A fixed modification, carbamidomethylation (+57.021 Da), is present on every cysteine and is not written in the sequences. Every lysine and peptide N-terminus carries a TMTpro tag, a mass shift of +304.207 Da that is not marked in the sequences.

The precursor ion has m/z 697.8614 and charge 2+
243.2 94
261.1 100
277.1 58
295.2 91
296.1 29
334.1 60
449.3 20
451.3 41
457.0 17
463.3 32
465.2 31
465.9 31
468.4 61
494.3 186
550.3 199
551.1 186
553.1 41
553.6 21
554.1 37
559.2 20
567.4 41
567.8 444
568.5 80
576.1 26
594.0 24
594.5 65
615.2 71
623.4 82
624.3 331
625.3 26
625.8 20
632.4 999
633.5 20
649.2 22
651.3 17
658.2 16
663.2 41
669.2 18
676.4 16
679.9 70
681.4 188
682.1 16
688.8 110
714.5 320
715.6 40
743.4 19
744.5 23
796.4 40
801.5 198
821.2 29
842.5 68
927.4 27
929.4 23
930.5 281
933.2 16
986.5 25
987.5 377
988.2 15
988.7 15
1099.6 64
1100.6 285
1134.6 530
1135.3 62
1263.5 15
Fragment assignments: 261.1 y2+ | 465.2 y4+ | 681.4 y6+ | 927.4 y8+ | 468.4 b1+ | 615.2 b2+ | 714.5 b3+ | 801.5 b4+ | 930.5 b5+ | 987.5 b6+ | 1134.6 b7+ | 243.2 y2-H2O+ | 663.2 y6-H2O+ | 688.8 prec-H2O++ | 715.6 b3+ 13C
Plausible peptides:
1. YFVSEGFEL [0.99]
Calculated mass: 1393.7090 Da; Error: -0.6 ppm; Matched intensity: 38%; Bonds covered: 7 of 8; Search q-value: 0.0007; Organism: Mus musculus; Precursor neutral mass: 1393.708 Da; Cleavage: one end was not made by the enzyme; Residues whose order the peaks leave open: E8-L9

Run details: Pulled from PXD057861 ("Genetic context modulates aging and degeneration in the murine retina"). The biological material was derived from Mus musculus. Sample conditions: material: retina; mixed conditions: nine mouse strains at 4, 12 and 18 months, both sexes, plus pooled carrier channel. Proteolysis: trypsin. Acquisition details: instrument Orbitrap Eclipse, fragmentation CID. Fragments were measured at unit resolution, so match them within 0.5 m/z.